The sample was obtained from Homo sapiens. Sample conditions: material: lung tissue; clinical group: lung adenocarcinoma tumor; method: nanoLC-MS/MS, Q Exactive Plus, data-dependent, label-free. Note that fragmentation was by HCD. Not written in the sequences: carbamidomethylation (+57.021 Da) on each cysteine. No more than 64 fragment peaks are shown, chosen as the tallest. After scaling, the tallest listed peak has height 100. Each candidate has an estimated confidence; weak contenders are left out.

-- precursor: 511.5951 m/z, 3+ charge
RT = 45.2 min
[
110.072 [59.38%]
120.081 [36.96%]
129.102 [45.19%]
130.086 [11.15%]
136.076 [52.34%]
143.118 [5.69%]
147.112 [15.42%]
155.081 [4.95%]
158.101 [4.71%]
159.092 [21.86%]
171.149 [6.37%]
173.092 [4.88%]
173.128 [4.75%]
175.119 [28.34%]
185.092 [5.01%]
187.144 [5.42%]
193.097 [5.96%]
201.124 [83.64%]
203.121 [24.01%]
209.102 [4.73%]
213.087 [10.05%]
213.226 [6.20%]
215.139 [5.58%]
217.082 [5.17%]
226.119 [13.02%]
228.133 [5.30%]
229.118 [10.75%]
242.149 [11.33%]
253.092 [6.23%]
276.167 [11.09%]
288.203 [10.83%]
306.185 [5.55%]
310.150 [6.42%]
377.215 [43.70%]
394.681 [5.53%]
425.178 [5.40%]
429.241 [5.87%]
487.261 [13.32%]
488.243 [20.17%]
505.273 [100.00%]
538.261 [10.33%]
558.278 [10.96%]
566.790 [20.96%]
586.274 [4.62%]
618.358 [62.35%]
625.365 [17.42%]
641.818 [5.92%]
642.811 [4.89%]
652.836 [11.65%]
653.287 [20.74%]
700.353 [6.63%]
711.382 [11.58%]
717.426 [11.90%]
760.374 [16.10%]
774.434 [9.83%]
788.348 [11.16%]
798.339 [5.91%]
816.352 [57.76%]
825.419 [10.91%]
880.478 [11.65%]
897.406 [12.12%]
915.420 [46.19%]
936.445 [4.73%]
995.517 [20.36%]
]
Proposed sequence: N(deam)LTAHDYVIQTTR
Posterior probability: 99%
PTMs: deamidation on N1
Formula: C66H105N19O23
Backbone bonds with an ion: 10 of 12
Organism: Homo sapiens
Order not shown by the fragments: N1-L2, T3-A4
Fragment ions:
m/z 175.119: y1
m/z 276.167: y2
m/z 377.215: y3
m/z 505.273: y4
m/z 618.358: y5
m/z 717.426: y6
m/z 995.517: y8
m/z 566.790: y9^2
m/z 652.836: y11^2
m/z 229.118: b2
m/z 538.261: b5
m/z 653.287: b6
m/z 816.352: b7
m/z 915.420: b8
m/z 487.261: y4-18
m/z 488.243: y4-17
m/z 558.278: y9-17^2
m/z 798.339: b7-18
m/z 897.406: b8-18
m/z 201.124: a2
m/z 155.081: internal TA-18
m/z 173.092: internal TA
m/z 187.144: internal LT-28
m/z 209.102: internal AH
m/z 215.139: internal LT
m/z 242.149: internal IQ
m/z 253.092: internal HD
m/z 310.150: internal TAH
m/z 425.178: internal TAHD
m/z 110.072: H immonium
m/z 136.076: Y immonium